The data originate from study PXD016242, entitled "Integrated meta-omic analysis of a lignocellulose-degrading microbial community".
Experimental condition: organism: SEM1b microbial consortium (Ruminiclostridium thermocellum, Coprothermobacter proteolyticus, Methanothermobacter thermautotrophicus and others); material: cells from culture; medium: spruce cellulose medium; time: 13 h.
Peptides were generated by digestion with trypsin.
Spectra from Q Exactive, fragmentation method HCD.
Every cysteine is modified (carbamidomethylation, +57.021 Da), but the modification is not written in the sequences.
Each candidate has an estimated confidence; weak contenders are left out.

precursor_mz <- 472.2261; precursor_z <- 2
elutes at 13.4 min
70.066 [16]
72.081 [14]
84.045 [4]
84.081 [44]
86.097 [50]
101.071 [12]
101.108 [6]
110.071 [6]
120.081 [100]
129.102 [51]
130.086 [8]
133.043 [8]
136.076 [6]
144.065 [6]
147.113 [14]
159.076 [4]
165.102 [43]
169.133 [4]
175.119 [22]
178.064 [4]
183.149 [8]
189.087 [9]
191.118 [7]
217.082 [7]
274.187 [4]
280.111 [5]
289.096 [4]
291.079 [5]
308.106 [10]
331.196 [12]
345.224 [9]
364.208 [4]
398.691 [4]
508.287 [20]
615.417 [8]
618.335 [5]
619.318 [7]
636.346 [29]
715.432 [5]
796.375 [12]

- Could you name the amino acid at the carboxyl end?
  That is arginine (R).

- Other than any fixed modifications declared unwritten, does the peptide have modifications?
  None.

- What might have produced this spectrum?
  FCQYAVR
Probability correct: 99%

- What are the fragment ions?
  72.081 (imm V) | 84.045 (imm Q-NH3) | 101.071 (imm Q) | 120.081 (imm F) | 133.043 (imm C(cam)) | 136.076 (imm Y) | 175.119 (y(1)) | 274.187 (y(2)) | 280.111 (a(2)) | 289.096 (int CQ) | 308.106 (b(2)) | 345.224 (y(3)) | 398.691 (y(6)++) | 508.287 (y(4)) | 619.318 (y(5)-NH3) | 636.346 (y(5)) | 796.375 (y(6))

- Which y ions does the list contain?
  y1, y2, y3, y4, y5 and y6.

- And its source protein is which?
  Iron-containing alcohol dehydrogenase (Cst_c22250, L7VLX4, Thermoclostridium stercorarium), residues 306 to 312.